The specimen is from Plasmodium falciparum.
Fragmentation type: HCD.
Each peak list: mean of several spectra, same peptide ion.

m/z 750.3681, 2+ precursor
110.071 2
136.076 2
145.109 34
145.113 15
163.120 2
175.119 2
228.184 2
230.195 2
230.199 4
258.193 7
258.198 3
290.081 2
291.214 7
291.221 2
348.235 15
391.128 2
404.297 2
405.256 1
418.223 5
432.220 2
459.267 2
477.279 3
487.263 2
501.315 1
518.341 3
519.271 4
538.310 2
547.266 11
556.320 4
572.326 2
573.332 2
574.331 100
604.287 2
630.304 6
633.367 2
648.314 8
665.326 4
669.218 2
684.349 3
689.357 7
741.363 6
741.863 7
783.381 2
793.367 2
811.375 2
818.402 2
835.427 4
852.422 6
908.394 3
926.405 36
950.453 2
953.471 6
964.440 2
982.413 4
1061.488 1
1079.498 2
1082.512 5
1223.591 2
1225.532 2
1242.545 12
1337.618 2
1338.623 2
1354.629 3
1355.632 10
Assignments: y1 +K[+144.1021] at 291.214 | y2 +G at 348.235 | y3 +E at 477.279 | y4 +P at 574.331 | y5 +D at 689.357 | y6 +Y at 852.422 | y7 +T at 953.471 | y8 +E at 1082.512 | y9 +C[+57.0215] at 1242.545 | b1 +[+144.1021]-I at 258.193 | b2 +C[+57.0215] at 418.223 | b3 +E at 547.266 | b4 +T at 648.314 | b5 +Y at 811.375 | b6 +D at 926.405 | y3-H2O at 459.267 | y4-H2O at 556.320 | b4-H2O at 630.304 | b5-H2O at 793.367 | b6-H2O at 908.394 | a1 at 230.199 | a3 at 519.271 | a5 at 783.381 | p-H2O++ at 741.363 | internal C[+57.0215]E at 290.081 | internal C[+57.0215]ET at 391.128 | immonium Y at 136.076 | intact tag at 145.109 | p-H2O++ iso1 at 741.863
Candidate peptides: {"[+144.1021]-IC[+57.0215]ETYDPEGK[+144.1021]": "confident"}
Modified residues: an iTRAQ 4-plex tag on the N-terminus, carbamidomethylation on C2 and an iTRAQ 4-plex tag on K10; Elemental formula: C59[13C]6H102N14[15N]2O22S